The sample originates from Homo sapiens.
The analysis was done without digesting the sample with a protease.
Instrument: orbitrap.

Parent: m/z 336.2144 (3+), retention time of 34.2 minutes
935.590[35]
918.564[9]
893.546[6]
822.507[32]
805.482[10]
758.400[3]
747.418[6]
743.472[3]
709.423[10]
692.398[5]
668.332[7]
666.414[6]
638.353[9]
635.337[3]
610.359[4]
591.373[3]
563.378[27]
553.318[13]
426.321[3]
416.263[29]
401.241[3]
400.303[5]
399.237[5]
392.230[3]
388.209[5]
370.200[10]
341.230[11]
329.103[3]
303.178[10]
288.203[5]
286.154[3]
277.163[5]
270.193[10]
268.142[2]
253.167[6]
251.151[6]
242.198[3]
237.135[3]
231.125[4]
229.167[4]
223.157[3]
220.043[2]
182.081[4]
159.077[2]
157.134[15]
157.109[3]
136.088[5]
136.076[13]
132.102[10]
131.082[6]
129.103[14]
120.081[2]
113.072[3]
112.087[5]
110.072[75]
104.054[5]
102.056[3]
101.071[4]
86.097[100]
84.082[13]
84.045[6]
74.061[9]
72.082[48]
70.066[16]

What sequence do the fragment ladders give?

The 3+ precursor ion, m/z 336.2144, has neutral mass 1005.621 Da.

y ions read from the C-terminal end; the starting point is water plus a proton (19.018):
y1 132.102: +113.084 = L/I
y2 288.203: +156.101 = R
y3 416.263: +128.060 = Q
y4 553.318: +137.055 = H
y6 822.507: +269.189 = a gap, perhaps L/I + R
y7 935.590: +113.083 = L/I
From the end of the y ladder to the whole peptide (MH+): 71.04 = A

The b-ion series, read from the N-terminus, with a start of 1.007 (one proton):
b 341.230: +340.223 = a gap, left open
b 591.373: +250.143 = a gap, perhaps H + L/I
From the final b ion to the full peptide (MH+, water subtracted): 397.25 = a gap, left open

Across the two ladders, b 341.230 to the complement of y 822.507: 156.10 = R
Across the two ladders, b 341.230 to the complement of y 553.318: 113.09 = L/I

The matching peptide is ALRLHQRL; 1005.620 Da is its calculated mass. The steps do not tell L from I, so the letters chosen there are not shown by the ladders.

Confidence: good
Next best: ALIRHQRI (speculative)
Peak labels, taking the likeliest candidate: imm Q-NH3 (84.045), imm L/I (86.097), imm Q (101.071), imm H (110.072), imm R-NH3 (112.087), y1 (132.102), a2 (157.134), int LH-CO (223.157), int LH (251.151), y2-H2O (270.193), y4²⁺ (277.163), y2 (288.203), b3 (341.230), y3-NH3 (399.237), y3 (416.263), y4 (553.318), a5 (563.378), b5 (591.373), y6-NH3 (805.482), y6 (822.507), y7-NH3 (918.564), y7 (935.590)